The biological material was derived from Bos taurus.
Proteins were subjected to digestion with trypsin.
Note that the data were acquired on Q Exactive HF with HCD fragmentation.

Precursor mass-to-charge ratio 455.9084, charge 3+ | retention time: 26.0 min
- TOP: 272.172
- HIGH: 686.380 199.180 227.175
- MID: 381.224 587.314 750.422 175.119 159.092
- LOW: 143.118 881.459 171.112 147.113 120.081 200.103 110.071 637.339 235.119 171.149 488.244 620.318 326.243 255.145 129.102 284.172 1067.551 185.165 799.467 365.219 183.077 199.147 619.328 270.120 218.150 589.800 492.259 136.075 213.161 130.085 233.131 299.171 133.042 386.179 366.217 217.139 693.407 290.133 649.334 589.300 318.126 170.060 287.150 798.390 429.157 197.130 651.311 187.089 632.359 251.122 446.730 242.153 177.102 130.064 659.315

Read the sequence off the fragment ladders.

The precursor at m/z 455.9084, charge 3+, has a neutral mass of 1364.703 Da.

From a start of water plus a proton (19.018), the y ions read from the C-terminal end:
y1 147.113: +128.095 = K
y2 284.172: +137.059 = H
y3 381.224: +97.052 = P
y5 637.339: +256.115 = tentatively Q + Q
y6 750.422: +113.083 = L/I
y7 881.459: +131.037 = M
y8 1067.551: +186.092 = W
From the final y ion to the whole peptide (MH+): 298.16 = residues left unassigned

Take a proton (1.007) as the start and read the b series from the N-terminus:
b2 171.112: +170.105 = perhaps A + V, or G + L/I (order unknown)
b3 299.171: +128.059 = Q

Reading, N- to C-terminus: (170.105 Da)QWML(256.115 Da)PHK (unresolved stretches are given as masses). L stands for leucine or isoleucine, which have the same mass.

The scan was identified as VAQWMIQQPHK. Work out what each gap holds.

170.105 = VA (calculated 170.106)
256.115 = QQ (calculated 256.117)
Calculated mass 1364.702 Da; observed 1364.703 Da.

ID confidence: 0.99
Interpreted peaks: y1 +K 147.113, y2 +H 284.172, y3 +P 381.224, y4 2+ +Q 255.145, y5 +Q 637.339, y6 +I 750.422, y7 +M 881.459, y8 +W 1067.551, b2 +VA 171.112, b3 +Q 299.171, y1-H2O 129.102, y1-NH3 130.085, y4-NH3 492.259, y5-NH3 620.318, a2 143.118, int. AQW 386.179, immonium H 110.071, immonium W 159.092
Probable co-eluting peptide: LLVVTDPR, 2+, precursor 456.78. Ions: y1 175.119, b2 227.175, y2 272.172, b3 326.243, y4 488.244, y5 587.314, y6 686.380, y7 799.467